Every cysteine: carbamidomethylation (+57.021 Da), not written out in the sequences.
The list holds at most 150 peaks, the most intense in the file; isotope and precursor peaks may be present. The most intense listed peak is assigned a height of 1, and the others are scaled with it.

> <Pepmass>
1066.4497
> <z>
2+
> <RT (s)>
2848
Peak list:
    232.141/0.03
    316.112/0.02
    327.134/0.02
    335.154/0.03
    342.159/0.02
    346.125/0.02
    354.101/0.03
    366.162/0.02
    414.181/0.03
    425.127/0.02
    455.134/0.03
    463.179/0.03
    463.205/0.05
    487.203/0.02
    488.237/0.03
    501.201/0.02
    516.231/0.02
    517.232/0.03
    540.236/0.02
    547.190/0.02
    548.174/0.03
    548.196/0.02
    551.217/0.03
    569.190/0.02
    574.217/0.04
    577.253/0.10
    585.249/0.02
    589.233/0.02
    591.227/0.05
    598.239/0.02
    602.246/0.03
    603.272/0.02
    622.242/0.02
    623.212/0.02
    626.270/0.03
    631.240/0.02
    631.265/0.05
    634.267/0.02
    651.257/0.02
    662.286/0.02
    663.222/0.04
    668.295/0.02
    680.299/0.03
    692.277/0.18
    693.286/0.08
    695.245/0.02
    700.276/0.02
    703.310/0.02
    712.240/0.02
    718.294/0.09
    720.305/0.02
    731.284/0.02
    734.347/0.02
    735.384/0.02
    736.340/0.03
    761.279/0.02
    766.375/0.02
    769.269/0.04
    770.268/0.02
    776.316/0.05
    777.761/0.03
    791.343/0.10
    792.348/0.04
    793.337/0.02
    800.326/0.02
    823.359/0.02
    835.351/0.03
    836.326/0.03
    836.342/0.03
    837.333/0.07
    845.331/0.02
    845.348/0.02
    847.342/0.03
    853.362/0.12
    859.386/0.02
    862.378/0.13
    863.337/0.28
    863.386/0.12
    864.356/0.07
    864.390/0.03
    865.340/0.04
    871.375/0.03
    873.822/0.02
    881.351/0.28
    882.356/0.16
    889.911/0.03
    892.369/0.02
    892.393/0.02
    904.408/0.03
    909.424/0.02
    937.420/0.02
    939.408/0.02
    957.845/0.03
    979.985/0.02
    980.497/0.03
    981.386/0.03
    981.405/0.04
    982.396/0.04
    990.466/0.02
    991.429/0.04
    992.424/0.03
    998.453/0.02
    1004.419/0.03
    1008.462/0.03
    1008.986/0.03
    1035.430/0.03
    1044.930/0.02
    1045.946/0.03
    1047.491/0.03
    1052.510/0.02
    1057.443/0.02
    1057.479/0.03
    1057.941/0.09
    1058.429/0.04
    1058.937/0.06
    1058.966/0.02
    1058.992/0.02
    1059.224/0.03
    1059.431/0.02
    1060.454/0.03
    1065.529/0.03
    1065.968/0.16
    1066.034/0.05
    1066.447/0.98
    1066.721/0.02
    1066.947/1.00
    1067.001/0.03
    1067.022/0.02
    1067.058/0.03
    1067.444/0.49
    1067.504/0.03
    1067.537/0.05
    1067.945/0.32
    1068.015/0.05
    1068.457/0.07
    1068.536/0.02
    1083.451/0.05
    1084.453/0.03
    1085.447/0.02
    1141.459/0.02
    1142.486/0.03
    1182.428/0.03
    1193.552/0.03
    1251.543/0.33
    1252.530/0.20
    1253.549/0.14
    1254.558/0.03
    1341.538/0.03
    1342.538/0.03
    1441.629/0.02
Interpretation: GIDTEDSYPYEAVDNQCR
Confidence in the match: confident
Not ruled out: nothing close
Mods: only the fixed ones
Elemental formula: C88H130N24O36S
Monoisotopic mass: 2130.8800 Da
Precursor error: +2.3 ppm
Share of listed intensity explained: 52%
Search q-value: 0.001
Precursor neutral mass: 2130.885 Da
Peptide ends: one end was not made by the enzyme
Assigned peaks: 335.154 [y2]; 346.125 [int(DTE)]; 463.179 [int(DSYP)]; 463.205 [y3]; 488.237 [a5]; 516.231 [b5]; 577.253 [y4]; 626.270 [y10^2]; 631.265 [b6]; 692.277 [y5]; 693.286 [y5 iso1]; 700.276 [b7-H2O]; 718.294 [b7]; 791.343 [y6]; 792.348 [y6 iso1]; 800.326 [y13-NH3^2]; 845.348 [y7-NH3]; 853.362 [a8]; 862.378 [y7]; 863.337 [b8-H2O]; 863.386 [y7 iso1]; 864.356 [y14-H2O^2]; 864.390 [y7 iso2]; 881.351 [b8]; 882.356 [b8 iso1]; 981.386 [y16^2]; 991.429 [y8]; 992.424 [y8 iso1]; 1057.443 [precursor-H2O^2]; 1057.941 [precursor-NH3^2]; 1066.447 [precursor^2]; 1066.947 [precursor^2 iso1]; 1141.459 [b10]; 1251.543 [y10]; 1341.538 [b12]; 1342.538 [b12 iso1]

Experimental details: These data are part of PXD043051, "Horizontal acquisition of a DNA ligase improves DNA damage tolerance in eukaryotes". Material from Adineta vaga was analysed. Recorded for this sample: material: whole animal soluble protein extract. The protein sample was treated with trypsin for digestion. Run on timsTOF Pro.